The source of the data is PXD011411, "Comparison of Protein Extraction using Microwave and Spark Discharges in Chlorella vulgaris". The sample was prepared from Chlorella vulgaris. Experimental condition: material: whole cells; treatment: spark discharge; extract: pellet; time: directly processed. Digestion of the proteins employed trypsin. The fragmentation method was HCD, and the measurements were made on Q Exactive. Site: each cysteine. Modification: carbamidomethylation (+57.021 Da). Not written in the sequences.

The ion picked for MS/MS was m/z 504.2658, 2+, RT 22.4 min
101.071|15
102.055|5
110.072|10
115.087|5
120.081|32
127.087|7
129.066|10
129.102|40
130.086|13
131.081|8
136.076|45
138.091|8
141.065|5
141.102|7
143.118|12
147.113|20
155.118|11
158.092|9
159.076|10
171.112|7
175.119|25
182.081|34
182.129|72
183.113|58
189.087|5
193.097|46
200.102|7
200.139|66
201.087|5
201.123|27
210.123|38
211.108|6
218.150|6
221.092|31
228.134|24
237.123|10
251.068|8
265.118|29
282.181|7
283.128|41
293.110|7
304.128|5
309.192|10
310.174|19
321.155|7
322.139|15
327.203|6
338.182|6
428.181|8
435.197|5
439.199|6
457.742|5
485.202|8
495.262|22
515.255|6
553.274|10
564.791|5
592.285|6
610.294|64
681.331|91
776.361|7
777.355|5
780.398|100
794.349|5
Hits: {"QVVAGTNYR": 0.99}
Mods: none | Share of listed intensity explained: 50% | Cleavages seen: 6 of 8 | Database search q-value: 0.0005 | Precursor neutral mass: 1006.517 Da
Fragment ions: 101.07 = a1, 129.07 = internal AG, 131.08 = internal GT-CO, 136.08 = Y immonium, 141.07 = internal GT-H2O, 143.12 = internal VA-CO, 158.09 = y1-NH3, 159.08 = internal GT, 171.11 = internal VA, 175.12 = y1, 200.14 = a2, 210.12 = b2-H2O, 211.11 = b2-NH3, 228.13 = b2, 309.19 = b3-H2O, 310.17 = b3-NH3, 321.16 = y2-NH3, 327.20 = b3, 338.18 = y2, 435.20 = y3-NH3, 495.26 = parent-H2O^2+, 553.27 = y4, 592.29 = y5-H2O, 610.29 = y5, 681.33 = y6, 780.40 = y7